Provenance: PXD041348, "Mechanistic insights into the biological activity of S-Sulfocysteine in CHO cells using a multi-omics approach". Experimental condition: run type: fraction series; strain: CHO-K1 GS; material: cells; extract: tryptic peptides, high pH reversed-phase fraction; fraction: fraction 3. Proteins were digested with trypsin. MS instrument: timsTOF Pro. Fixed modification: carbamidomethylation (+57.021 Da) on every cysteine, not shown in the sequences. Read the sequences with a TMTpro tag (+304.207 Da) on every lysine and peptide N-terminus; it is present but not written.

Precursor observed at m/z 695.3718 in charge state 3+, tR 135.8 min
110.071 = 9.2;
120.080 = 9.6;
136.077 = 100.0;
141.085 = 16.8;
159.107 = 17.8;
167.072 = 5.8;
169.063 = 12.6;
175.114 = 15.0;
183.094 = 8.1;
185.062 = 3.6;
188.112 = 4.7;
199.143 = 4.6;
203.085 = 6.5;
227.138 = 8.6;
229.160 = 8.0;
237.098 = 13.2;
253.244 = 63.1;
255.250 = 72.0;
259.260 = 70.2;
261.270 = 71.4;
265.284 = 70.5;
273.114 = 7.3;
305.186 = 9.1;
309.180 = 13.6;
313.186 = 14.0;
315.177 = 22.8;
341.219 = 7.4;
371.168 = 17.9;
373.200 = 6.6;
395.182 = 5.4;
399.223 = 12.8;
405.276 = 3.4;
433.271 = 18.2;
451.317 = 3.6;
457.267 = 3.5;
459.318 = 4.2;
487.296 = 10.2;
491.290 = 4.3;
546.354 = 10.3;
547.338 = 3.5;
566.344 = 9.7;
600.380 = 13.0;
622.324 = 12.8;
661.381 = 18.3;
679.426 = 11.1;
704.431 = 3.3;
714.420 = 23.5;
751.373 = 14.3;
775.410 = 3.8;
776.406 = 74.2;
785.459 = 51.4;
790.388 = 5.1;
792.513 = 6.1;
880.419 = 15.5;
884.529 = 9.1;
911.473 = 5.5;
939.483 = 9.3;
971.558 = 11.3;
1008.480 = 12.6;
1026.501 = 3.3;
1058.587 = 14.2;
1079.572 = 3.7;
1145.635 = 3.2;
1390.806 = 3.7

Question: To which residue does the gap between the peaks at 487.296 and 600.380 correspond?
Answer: A difference of 113.084 is observed; it matches leucine or isoleucine (L/I), residue mass 113.084.

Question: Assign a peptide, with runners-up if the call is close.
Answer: QLDDYSSSVANLLQAR - 99%

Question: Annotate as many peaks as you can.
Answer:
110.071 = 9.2 unassigned;
120.080 = 9.6 unassigned;
136.077 = 100.0 immonium Y;
141.085 = 16.8 unassigned;
159.107 = 17.8 unassigned;
167.072 = 5.8 unassigned;
169.063 = 12.6 unassigned;
175.114 = 15.0 unassigned;
183.094 = 8.1 unassigned;
185.062 = 3.6 unassigned;
188.112 = 4.7 unassigned;
199.143 = 4.6 unassigned;
203.085 = 6.5 unassigned;
227.138 = 8.6 unassigned;
229.160 = 8.0 unassigned;
237.098 = 13.2 unassigned;
253.244 = 63.1 unassigned;
255.250 = 72.0 unassigned;
259.260 = 70.2 unassigned;
261.270 = 71.4 unassigned;
265.284 = 70.5 unassigned;
273.114 = 7.3 unassigned;
305.186 = 9.1 unassigned;
309.180 = 13.6 unassigned;
313.186 = 14.0 int LQA;
315.177 = 22.8 unassigned;
341.219 = 7.4 int NLL;
371.168 = 17.9 unassigned;
373.200 = 6.6 unassigned;
395.182 = 5.4 unassigned;
399.223 = 12.8 unassigned;
405.276 = 3.4 a(1);
433.271 = 18.2 b(1);
451.317 = 3.6 unassigned;
457.267 = 3.5 unassigned;
459.318 = 4.2 unassigned;
487.296 = 10.2 y(4);
491.290 = 4.3 unassigned;
546.354 = 10.3 b(2);
547.338 = 3.5 unassigned;
566.344 = 9.7 unassigned;
600.380 = 13.0 y(5);
622.324 = 12.8 unassigned;
661.381 = 18.3 b(3);
679.426 = 11.1 unassigned;
704.431 = 3.3 unassigned;
714.420 = 23.5 y(6);
751.373 = 14.3 unassigned;
775.410 = 3.8 unassigned;
776.406 = 74.2 b(4);
785.459 = 51.4 y(7);
790.388 = 5.1 unassigned;
792.513 = 6.1 unassigned;
880.419 = 15.5 unassigned;
884.529 = 9.1 y(8);
911.473 = 5.5 unassigned;
939.483 = 9.3 unassigned;
971.558 = 11.3 y(9);
1008.480 = 12.6 unassigned;
1026.501 = 3.3 b(6);
1058.587 = 14.2 y(10);
1079.572 = 3.7 unassigned;
1145.635 = 3.2 unassigned;
1390.806 = 3.7 unassigned
Likely also present: WMEEQAQSLIDK [z=3] - 451.32 = y(1) | 566.34 = y(2) | 679.43 = y(3) | 751.37 = b(3) | 792.51 = y(4) | 880.42 = b(4)